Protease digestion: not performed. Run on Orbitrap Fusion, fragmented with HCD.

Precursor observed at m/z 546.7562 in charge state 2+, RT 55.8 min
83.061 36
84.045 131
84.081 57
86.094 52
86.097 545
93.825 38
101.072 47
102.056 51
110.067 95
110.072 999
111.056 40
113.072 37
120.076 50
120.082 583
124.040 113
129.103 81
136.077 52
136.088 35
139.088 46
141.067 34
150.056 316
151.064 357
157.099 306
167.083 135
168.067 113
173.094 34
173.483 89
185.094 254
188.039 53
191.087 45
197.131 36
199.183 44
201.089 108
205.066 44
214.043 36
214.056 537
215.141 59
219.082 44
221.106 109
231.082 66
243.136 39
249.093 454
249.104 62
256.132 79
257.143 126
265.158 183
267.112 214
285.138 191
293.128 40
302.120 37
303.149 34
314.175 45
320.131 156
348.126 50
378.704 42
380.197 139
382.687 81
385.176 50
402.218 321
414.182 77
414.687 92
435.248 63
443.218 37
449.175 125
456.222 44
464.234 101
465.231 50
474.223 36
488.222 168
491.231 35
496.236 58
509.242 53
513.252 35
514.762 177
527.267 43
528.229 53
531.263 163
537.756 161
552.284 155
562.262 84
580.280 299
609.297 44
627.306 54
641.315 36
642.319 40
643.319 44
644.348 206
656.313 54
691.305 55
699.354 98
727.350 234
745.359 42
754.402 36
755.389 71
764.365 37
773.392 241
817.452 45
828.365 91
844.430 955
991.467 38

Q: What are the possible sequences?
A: TM(ox)AEIEHFV
Probability: 99%

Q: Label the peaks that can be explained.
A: y2 = 265.158; y3 = 402.218; y4 = 531.263; y5 = 644.348; y6 = 773.392; y7 = 844.430; y8 = 991.467; y8(2+) = 496.236; b2 = 249.093; b3 = 320.131; b4 = 449.175; b5 = 562.262; b6 = 691.305; b7 = 828.365; b7(2+) = 414.687; b8(2+) = 488.222; y4-H2O = 513.252; y8-CH4SO(2+) = 464.234; b2-CH4SO = 185.094; b2-H2O = 231.082; b3-CH4SO = 256.132; b3-H2O = 302.120; b4-CH4SO = 385.176; b6-CH4SO = 627.306; b7-CH4SO = 764.365; precursor-CH4SO(2+) = 514.762; precursor-H2O(2+) = 537.756; int. AE-CO = 173.094; int. M(ox)A-CO = 191.087; int. AE = 201.089; int. EI-CO = 215.141; int. M(ox)A = 219.082; int. EI = 243.136; int. HF-CO = 257.143; int. EH = 267.112; int. HF = 285.138; int. AEI = 314.175; int. M(ox)AE = 348.126; int. IEH = 380.197; int. EHF = 414.182; int. AEIE = 443.218; int. EIEH = 509.242; int. IEHF = 527.267; E-H2O immonium = 84.045; L/I immonium = 86.097; E immonium = 102.056; H immonium = 110.072; F immonium = 120.082

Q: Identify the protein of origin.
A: Glycine--tRNA ligase (GARS1, P41250), residues 347 to 355.

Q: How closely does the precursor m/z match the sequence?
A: The computed m/z is 546.7551; the error is therefore +1.9 ppm.

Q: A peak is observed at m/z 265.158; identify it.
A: m/z 265.158 = y2; the last 2 residues (FV), charge 1+.

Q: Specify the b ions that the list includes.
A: b2, b3, b4, b5, b6, b7 and b8.